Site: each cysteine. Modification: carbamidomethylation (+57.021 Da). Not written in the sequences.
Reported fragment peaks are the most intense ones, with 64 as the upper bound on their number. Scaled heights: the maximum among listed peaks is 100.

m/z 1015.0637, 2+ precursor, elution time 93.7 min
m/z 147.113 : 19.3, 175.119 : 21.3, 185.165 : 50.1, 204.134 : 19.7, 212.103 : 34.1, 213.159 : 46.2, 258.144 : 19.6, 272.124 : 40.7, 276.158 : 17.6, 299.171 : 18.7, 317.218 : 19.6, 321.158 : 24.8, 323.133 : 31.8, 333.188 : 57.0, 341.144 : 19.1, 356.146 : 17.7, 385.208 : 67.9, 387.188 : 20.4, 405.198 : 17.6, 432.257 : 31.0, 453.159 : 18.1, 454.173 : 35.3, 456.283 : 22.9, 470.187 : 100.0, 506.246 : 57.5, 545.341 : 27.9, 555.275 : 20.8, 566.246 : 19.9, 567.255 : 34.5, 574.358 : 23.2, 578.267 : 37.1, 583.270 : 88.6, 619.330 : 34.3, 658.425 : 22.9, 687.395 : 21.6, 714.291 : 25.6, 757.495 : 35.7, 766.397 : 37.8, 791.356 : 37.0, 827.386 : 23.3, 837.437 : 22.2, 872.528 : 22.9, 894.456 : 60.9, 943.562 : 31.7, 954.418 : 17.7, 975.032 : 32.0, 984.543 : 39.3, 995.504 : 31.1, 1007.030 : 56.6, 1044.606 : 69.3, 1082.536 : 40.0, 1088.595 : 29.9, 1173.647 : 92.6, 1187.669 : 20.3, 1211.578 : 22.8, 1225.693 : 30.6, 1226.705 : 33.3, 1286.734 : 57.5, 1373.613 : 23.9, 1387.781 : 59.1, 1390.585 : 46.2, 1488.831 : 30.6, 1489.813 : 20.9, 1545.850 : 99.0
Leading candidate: LVGDVGTTLETADVLLVGTR
Confidence: confident, 99%
Molecular formula: C88H153N23O31
Monoisotopic mass: 2028.1103 Da
Precursor mass error: +1.3 ppm
Matched intensity: 39%
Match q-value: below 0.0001
Source protein: Large ribosomal subunit protein bL21m (Esi_0071_0005, D7G607)
Location: 198-217
Neutral mass: 2028.113 Da
Stretches of unproven order: L1-V2, G3-D4, G18-T19
Annotation:
1545.85  y15
1173.65  y11
1044.61  y10
385.21  b4
1387.78  y13
1286.73  y12
333.19  y3
185.17  a2
213.16  b2
272.12  int. VGD
757.50  y7
943.56  y9
432.26  y4
1488.83  y14
545.34  y5
658.43  y6
872.53  y8
175.12  y1
387.19  int. TADV
258.14  int. VGT
Probable second peptide in the scan: QPGGMLM[Oxidation]LVDNSVVGSIIGK (2+, m/z 1016.04): y1 147.11, y2 204.13, y3 317.22, y6 574.36, y11 1088.60, y12 1187.67

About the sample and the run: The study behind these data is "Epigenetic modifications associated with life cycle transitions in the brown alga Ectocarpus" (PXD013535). This one is from Ectocarpus siliculosus. The study surveys histone post-translational modifications in the brown alga Ectocarpus by mass spectrometry of gel-purified histones. It combines this census with ChIP-seq and RNA-seq of sporophyte and gametophyte generations to relate histone marks to generation-biased gene expression. The deposited runs are identification runs. The sample: strain: Ec32; material: histones from isolated nuclei; extract: acid-extracted histones, SDS-PAGE gel band, protease digest. Peptides were generated by digestion with trypsin. MS instrument: Q Exactive HF-X | fragmentation: HCD.